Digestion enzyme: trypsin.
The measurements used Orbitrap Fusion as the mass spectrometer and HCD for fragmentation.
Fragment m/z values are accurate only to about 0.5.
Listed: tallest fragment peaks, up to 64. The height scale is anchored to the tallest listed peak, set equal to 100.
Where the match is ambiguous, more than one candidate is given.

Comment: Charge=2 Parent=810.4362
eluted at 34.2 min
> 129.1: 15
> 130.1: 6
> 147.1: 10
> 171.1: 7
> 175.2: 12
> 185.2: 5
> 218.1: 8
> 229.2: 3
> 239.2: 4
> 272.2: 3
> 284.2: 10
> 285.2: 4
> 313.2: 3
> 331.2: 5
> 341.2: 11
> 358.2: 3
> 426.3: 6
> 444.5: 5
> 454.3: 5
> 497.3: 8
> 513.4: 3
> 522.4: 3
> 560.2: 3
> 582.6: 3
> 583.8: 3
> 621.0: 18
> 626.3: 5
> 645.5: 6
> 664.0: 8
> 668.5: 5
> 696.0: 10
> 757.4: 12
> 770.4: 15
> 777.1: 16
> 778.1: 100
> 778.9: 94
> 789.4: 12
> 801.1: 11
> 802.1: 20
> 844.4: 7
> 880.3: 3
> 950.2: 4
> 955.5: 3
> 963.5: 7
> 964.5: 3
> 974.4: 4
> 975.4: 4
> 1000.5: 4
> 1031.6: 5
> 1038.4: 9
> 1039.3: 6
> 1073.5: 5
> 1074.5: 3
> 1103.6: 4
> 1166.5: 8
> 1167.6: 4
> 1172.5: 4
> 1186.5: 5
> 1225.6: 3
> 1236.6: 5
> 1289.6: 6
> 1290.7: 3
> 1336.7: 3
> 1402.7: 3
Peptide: GLLGIKGTEM[Oxidation]SADIAK
Confidence: 0.99
Error: -1.3 ppm
Explained intensity: 24%
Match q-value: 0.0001
Order taken from the database: G1-L2, G7-S11, A12-D13
Peak assignments: 147.1: y1 +K; 218.1: y2 +A; 331.2: y3 +I; 1038.4: y10; 1166.5: y11 +K; 583.8: y11²⁺; 1336.7: y13 +GI; 171.1: b2 +GL; 284.2: b3 +L; 341.2: b4 +G; 454.3: b5 +I; 1103.6: b11; 1289.6: b13 +AD; 1402.7: b14 +I; 129.1: y1-H2O; 963.5: y9-H2O; 426.3: a5; 801.1: precursor-H2O²⁺; 1039.3: y10 iso1; 1167.6: y11 iso1; 1290.7: b13 iso1